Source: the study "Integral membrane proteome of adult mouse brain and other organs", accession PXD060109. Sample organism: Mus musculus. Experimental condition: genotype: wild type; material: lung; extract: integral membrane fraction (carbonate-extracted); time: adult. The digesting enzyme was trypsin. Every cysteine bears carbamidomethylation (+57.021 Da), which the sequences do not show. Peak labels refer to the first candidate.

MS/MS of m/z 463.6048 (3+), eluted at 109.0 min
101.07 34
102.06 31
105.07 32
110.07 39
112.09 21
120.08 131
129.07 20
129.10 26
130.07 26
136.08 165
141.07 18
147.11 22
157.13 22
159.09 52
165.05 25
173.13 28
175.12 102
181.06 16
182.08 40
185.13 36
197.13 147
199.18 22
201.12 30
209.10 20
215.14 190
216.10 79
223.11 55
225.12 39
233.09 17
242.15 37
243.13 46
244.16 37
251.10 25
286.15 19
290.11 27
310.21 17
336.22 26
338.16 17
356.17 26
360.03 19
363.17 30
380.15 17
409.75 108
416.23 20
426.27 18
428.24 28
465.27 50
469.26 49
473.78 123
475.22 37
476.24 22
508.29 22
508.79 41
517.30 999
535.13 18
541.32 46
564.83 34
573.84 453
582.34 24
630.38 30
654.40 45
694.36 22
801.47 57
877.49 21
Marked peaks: 101.07 imm(Q); 102.06 a1; 112.09 imm(R-NH3); 120.08 imm(F); 173.13 int. IS-CO; 175.12 y1; 201.12 int. IS; 215.14 a2; 216.10 int. SQ; 225.12 b2-H2O; 243.13 b2; 336.22 y5^2+; 363.17 int. SQF; 409.75 y6^2+; 428.24 y3-NH3; 465.27 y7-NH3^2+; 473.78 y7^2+; 508.29 y8-H2O^2+; 508.79 y8-NH3^2+; 517.30 y8^2+; 541.32 y4-NH3; 564.83 y9-H2O^2+; 573.84 y9^2+; 630.38 y10^2+; 654.40 y5-NH3; 801.47 y6-NH3
Sequences that fit:
#1 ELISQFLLNRR: secure
Modified residues: none
Calculated monoisotopic mass: 1387.7936 Da
Bond coverage: 7 of 10
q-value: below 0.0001
Protein: Alpha-1-antitrypsin 1-4 (Serpina1d, Q00897)
Protein positions: 288-298
Organism: Mus musculus